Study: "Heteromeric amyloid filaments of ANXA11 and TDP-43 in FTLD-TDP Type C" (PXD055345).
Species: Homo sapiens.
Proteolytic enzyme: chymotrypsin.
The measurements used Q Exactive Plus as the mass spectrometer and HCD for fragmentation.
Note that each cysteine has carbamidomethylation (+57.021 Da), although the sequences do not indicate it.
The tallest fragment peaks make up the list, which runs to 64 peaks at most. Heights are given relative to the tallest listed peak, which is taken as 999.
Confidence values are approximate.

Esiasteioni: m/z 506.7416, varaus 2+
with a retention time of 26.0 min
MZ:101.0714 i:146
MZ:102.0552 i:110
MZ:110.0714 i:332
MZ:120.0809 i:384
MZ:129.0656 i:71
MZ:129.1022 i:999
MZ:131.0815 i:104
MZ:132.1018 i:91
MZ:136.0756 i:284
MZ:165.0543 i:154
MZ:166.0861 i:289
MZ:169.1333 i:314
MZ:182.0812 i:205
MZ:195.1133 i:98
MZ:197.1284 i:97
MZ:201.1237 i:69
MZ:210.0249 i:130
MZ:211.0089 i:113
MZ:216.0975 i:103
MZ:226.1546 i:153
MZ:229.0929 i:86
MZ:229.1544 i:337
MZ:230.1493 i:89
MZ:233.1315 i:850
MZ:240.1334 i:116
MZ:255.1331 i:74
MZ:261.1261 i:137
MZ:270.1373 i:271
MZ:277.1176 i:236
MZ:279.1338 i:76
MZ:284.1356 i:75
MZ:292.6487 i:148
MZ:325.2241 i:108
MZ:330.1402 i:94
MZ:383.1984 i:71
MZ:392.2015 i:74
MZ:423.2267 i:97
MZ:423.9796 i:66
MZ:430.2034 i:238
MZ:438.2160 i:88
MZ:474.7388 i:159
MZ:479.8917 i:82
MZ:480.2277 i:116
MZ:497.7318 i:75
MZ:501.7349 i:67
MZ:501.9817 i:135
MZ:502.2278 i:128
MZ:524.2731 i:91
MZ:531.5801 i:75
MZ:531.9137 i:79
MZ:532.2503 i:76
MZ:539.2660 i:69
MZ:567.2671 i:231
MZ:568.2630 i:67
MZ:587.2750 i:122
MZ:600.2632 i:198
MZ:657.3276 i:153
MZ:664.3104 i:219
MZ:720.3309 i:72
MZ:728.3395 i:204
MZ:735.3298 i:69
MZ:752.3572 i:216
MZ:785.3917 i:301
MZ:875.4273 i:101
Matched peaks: {"y1": 166.09, "y3": 423.23, "y4": 524.27, "y6": 752.36, "b2": 261.13, "y2-H2O": 277.12, "y6-NH3": 735.33, "b2-CH4SO": 197.13, "a2": 233.13, "precursor-H2O^2": 497.73, "int. NNT": 330.14, "imm. E": 102.06, "imm. F": 120.08}
Shortlist:
1. M[+15.9949]INNTKEF, high, 99%
Modified residues: oxidation on M1
Theoretical neutral mass: 1011.4695 Da
Precursor mass error: -0.9 ppm
Explained intensity: 26%
Bond coverage: 4 of 7
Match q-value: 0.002
Source protein: Dynamin-1 (DNM1, Q05193)
Residues: 689-696
Observed mass: 1011.469 Da
Order taken from the database: M1-I2, K6-E7